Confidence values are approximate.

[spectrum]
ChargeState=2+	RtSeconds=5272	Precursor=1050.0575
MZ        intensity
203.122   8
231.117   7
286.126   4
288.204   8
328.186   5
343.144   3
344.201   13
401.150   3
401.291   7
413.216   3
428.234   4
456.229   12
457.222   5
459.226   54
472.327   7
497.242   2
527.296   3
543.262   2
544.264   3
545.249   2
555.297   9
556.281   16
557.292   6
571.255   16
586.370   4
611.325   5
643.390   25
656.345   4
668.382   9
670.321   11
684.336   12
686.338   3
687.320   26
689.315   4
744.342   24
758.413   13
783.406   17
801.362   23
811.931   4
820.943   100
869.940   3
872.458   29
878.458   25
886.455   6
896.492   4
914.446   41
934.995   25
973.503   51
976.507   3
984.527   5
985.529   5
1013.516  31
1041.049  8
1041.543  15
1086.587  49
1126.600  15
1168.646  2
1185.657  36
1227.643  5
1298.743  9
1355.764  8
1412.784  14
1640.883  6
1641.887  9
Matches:
1. MVLDPMGGIVLTNDGNAILR: high, 99%
Formula: C90H155N25O28S2
Theoretical neutral mass: 2098.0915 Da
Matched intensity: 86%
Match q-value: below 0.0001
Peak labels: 203.122 a2+; 231.117 b2+; 288.204 y2+; 328.186 internal VLD; 343.144 internal PMGG; 344.201 b3+; 401.150 internal DPMG; 401.291 y3+; 456.229 internal PMGGI; 459.226 b4+; 472.327 y4+; 555.297 internal PMGGIV; 556.281 b5+; 586.370 y5+; 643.390 y6+; 687.320 b6+; 744.342 b7+; 758.413 y7+; 801.362 b8+; 811.931 y16-H2O++; 820.943 y16++; 869.940 y17-NH3++; 872.458 y8+; 878.458 y17++; 886.455 a9+; 914.446 b9+; 934.995 y18++; 973.503 y9+; 984.527 y19++; 1013.516 b10+; 1041.049 prec-H2O++; 1041.543 prec-NH3++; 1086.587 y10+; 1126.600 b11+; 1168.646 y11-NH3+; 1185.657 y11+; 1227.643 b12+; 1298.743 y12+; 1355.764 y13+; 1412.784 y14+; 1640.883 y16+; 1641.887 y16+ isotope

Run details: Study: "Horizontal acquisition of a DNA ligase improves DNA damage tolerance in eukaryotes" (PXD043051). Taxonomy: Adineta vaga. Experimental condition: material: whole animal soluble protein extract. Enzyme used for proteolysis: trypsin. For these measurements the instrument was timsTOF Pro.